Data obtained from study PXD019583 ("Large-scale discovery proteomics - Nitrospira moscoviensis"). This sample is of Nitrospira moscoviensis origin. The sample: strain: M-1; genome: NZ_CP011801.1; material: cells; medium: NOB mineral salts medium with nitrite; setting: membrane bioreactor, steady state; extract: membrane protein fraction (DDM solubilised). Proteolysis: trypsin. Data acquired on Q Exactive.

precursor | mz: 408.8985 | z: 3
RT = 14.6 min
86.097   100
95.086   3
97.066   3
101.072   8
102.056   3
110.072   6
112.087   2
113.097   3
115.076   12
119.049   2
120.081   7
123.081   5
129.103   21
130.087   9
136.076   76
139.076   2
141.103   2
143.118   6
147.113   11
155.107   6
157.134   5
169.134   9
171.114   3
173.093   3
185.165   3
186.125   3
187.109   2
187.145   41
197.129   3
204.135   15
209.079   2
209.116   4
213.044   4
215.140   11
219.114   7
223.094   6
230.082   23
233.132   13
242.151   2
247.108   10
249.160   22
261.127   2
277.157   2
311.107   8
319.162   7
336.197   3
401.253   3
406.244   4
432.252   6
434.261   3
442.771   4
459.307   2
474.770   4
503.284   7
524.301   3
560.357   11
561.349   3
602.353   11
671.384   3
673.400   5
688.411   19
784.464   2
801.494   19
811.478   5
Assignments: y1 +K = 147.113 | y2 +G = 204.135 | y4 +RV = 459.307 | y5 +T = 560.357 | y6 +Q = 688.411 | y7 +L = 801.494 | y7++ = 401.253 | y8++ +M(ox) = 474.770 | b2 +LY = 277.157 | y1-H2O = 129.103 | y1-NH3 = 130.087 | y2-H2O = 186.125 | y2-NH3 = 187.109 | y6-NH3 = 671.384 | y6-NH3++ = 336.197 | y7-NH3 = 784.464 | y8-CH4SO++ = 442.771 | a2 = 249.160 | internal M(ox)L-CO = 233.132 | internal LQ = 242.151 | internal M(ox)L = 261.127 | internal YM(ox) = 311.107 | imm. L/I = 86.097 | imm. Q = 101.072 | imm. R-NH3 = 112.087 | imm. Y = 136.076
Best hit: LYM(ox)LQTRVGK
How sure: 99%
Runners-up: none found
Modified residues: oxidation on M3; Elemental formula: C54H93N15O15S; Calculated monoisotopic mass: 1223.6696 Da; Error: +3.3 ppm; Explained intensity: 60%; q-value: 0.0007; Protein's organism: Nitrospira moscoviensis; Measured neutral mass: 1223.674 Da